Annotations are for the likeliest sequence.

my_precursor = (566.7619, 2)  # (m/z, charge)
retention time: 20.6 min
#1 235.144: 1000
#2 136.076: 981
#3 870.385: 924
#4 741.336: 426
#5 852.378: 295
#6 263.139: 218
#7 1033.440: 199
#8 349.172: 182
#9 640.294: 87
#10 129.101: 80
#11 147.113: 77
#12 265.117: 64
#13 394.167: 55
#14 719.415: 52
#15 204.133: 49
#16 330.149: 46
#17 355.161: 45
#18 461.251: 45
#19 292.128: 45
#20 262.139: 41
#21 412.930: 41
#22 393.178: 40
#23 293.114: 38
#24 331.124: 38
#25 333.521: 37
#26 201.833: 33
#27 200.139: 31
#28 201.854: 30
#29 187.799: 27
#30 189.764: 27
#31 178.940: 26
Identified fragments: 129.10 y1-H2O; 136.08 immonium Y; 147.11 y1; 235.14 a2; 262.14 y2; 263.14 b2; 265.12 int TY; 292.13 int YQ; 293.11 int YE; 331.12 int QSD; 349.17 y3; 393.18 int TYQ; 640.29 y5; 741.34 y6; 852.38 y7-H2O; 870.39 y7; 1033.44 y8
Suggested sequence: VYETYQSDK
How sure: firm
Modifications: none; Molecular formula: C50H73N11O19; Calculated monoisotopic mass: 1131.5084 Da; Backbone bonds with an ion: 7 of 8; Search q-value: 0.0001; Protein: Plasmodium RESA N-terminal domain-containing protein (PF3D7_1148700, Q8IHN7); Protein positions: 225-233; Species: Plasmodium falciparum; Neutral mass: 1131.509 Da; Order not shown by the fragments: Y5-Q6

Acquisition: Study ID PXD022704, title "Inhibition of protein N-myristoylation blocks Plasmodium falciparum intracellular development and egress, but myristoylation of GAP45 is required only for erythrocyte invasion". The sample was obtained from Plasmodium falciparum 3D7. The digestion used trypsin. Recorded on Q Exactive.